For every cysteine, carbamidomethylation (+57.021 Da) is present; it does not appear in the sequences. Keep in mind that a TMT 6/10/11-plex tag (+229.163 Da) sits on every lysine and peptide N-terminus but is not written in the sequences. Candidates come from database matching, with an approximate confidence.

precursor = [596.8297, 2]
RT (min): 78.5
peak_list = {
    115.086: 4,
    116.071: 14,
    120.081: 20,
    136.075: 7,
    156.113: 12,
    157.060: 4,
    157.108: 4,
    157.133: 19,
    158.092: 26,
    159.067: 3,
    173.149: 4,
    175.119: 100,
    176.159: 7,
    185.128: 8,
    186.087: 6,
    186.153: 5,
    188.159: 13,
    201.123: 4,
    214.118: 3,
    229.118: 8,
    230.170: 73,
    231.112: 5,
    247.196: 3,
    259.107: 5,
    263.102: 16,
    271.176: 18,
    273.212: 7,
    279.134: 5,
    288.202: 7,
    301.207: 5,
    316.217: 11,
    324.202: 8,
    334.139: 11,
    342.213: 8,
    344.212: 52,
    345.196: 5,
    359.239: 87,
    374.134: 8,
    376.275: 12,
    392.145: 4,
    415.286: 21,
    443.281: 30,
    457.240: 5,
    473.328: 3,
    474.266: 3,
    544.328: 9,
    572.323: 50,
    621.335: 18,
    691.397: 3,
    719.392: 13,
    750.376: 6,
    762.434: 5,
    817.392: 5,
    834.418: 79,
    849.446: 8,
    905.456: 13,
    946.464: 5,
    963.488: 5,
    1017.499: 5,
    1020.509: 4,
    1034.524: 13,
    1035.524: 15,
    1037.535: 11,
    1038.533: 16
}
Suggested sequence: NVEFDALR (0.99)
Modifications: only the fixed ones
Formula: C50[13C]4H86N13[15N]O16
Calculated monoisotopic mass: 1191.6451 Da
Intensity explained: 77%
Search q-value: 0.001
Observed mass: 1191.645 Da
Order not fixed by the main ion series: none
Interpreted peaks: 175.12 y1 +R, 288.20 y2 +L, 359.24 y3 +A, 474.27 y4 +D, 621.34 y5 +F, 750.38 y6 +E, 849.45 y7 +V, 344.21 b1 +N, 443.28 b2 +V, 572.32 b3 +E, 719.39 b4 +F, 834.42 b5 +D, 905.46 b6 +A, 157.11 y1-H2O, 158.09 y1-NH3, 271.18 y2-NH3, 342.21 y3-NH3, 457.24 y4-NH3, 817.39 b5-NH3, 316.22 a1, 415.29 a2, 544.33 a3, 691.40 a4, 157.13 internal-AL-CO, 185.13 internal-AL, 201.12 internal-VE-CO, 229.12 internal-VE, 263.10 internal-FD, 334.14 internal-FDA, 374.13 internal-EFD-H2O, 392.15 internal-EFD, 120.08 immonium F, 230.17 tag ion

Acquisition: For digestion, trypsin was used. Instrument: Q Exactive (fragmentation by HCD).